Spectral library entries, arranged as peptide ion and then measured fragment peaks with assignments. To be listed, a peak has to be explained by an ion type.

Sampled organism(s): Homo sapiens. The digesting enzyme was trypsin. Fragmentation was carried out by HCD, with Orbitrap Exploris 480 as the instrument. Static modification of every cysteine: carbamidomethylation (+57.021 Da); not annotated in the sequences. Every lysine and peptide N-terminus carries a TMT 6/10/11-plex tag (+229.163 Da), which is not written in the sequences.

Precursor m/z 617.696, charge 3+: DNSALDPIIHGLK
110.071[645] [immonium H] 183.149[133] [PI-CO internal] 185.093[31] [DP-CO internal] 195.087[67] [HG internal] 211.144[98] [PI internal]
213.088[28] [DP internal] 229.119[47] [LD internal] 230.170[353] [intact tag] 251.151[76] [IH internal] 300.154[55] [ALD internal]
308.172[59] [IHG internal] 324.229[24] [PII internal] 342.224[404] [y4++] 345.199[47] [b1] 376.276[397] [y1]
398.767[40] [y5++] 459.242[29] [b2] 489.362[158] [y2] 503.834[69] [y7++] 546.276[118] [b3]
546.381[764] [y3] 683.440[470] [y4] 702.401[64] [a5] 730.394[159] [b5] 796.522[129] [y5]
827.414[45] [b6-H2O] 845.420[999] [b6] 942.477[94] [b7] 1006.655[26] [y7] 1027.564[61] [a8]
1055.558[169] [b8] 1168.648[46] [b9]
Confidence: 0.99

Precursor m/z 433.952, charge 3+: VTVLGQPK
171.113[33] [LG internal] 186.087[75] [GQ internal] 230.170[284] [intact tag] 237.168[260] [y2++] 292.686[26] [y3-NH3++]
329.240[14] [b1] 376.275[490] [y1] 402.292[30] [a2] 412.275[53] [b2-H2O] 430.286[488] [b2]
473.328[999] [y2] 501.359[231] [a3] 511.344[98] [b3-H2O] 529.354[852] [b3] 584.359[50] [y3-NH3]
614.444[45] [a4] 641.377[90] [y4-NH3] 642.442[273] [b4] 658.414[31] [y4] 699.461[169] [b5]
799.518[15] [a6] 827.513[15] [b6]
Confidence: 0.99

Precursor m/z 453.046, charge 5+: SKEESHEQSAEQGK
110.071[484] [immonium H] 217.151[97] [y2++] 230.170[307] [intact tag] 272.671[88] [y3-NH3++] 337.734[48] [b2++]
376.275[542] [y1] 386.215[193] [b6+++] 402.255[82] [b3++] 429.232[279] [b7+++] 433.297[999] [y2]
466.777[168] [b4++] 471.917[288] [b8+++] 472.251[473] [b8+++ isotope] 500.926[143] [b9+++] 510.293[371] [b5++]
510.795[408] [b5++ isotope] 544.330[446] [y3-NH3] 561.356[69] [y3] 578.822[418] [b6++] 579.323[468] [b6++ isotope]
643.343[264] [b7++]
Confidence: 0.99

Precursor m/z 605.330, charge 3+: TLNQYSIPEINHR
110.071[447] [immonium H] 136.075[649] [immonium Y] 175.119[319] [y1] 230.170[999] [intact tag] 331.215[100] [b1]
383.206[164] [y6++] 444.296[214] [b2] 539.305[242] [y4] 558.346[373] [b3] 658.414[136] [a4]
668.354[108] [y5] 669.365[113] [b4-NH3] 686.400[538] [b4] 748.382[183] [y6-NH3] 765.404[891] [y6]
849.467[94] [b5] 918.487[296] [b6-H2O] 936.501[279] [b6] 965.521[138] [y8]
Confidence: 0.99